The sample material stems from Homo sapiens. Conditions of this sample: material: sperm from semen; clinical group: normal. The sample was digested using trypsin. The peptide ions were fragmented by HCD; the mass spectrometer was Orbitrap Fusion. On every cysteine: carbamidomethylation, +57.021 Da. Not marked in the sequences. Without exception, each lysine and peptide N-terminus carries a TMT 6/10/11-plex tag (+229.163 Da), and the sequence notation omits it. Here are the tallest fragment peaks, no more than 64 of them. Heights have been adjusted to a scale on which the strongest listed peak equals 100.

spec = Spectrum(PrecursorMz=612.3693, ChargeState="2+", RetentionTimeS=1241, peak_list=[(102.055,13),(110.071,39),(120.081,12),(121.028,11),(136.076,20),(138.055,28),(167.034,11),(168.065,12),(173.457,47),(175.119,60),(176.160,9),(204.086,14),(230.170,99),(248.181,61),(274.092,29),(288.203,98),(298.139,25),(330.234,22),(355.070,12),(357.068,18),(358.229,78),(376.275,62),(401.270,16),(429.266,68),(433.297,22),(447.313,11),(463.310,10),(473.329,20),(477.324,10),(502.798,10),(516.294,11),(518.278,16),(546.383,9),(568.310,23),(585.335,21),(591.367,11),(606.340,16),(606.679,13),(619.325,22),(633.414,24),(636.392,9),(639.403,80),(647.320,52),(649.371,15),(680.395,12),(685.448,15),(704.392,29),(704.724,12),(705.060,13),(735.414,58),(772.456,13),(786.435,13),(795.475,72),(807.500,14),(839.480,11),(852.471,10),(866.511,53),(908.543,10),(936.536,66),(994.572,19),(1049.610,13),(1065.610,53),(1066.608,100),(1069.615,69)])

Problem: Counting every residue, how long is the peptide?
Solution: Its length is 9 residues.

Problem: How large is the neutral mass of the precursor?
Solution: Evaluating 2 × (m/z − 1.00728) gives 1222.724 Da.

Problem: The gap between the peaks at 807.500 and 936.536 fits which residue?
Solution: With a residue mass of 129.043, glutamate (E) matches the gap of 129.036.

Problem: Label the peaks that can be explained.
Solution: immonium E = 102.06, y_1 = 175.12, cleaved tag = 230.17, y_2 = 288.20, PAE internal = 298.14, a_1 = 330.23, b_1 = 358.23, a_2 = 401.27, b_2 = 429.27, y_5-NH3 = 568.31, y_5 = 585.34, b_4 = 639.40, y_7 = 795.48, b_6 = 807.50, y_8 = 866.51, a_7 = 908.54, b_7 = 936.54, b_8 = 1049.61

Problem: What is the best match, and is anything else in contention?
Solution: QAPIPAELR - 0.99

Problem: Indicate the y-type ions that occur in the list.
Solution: y1, y2, y5, y7 and y8.

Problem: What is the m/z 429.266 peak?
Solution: The signal at m/z 429.266 corresponds to b_2, namely the first 2 residues (QA), charge 1+.

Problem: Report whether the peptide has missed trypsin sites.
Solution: No missed sites.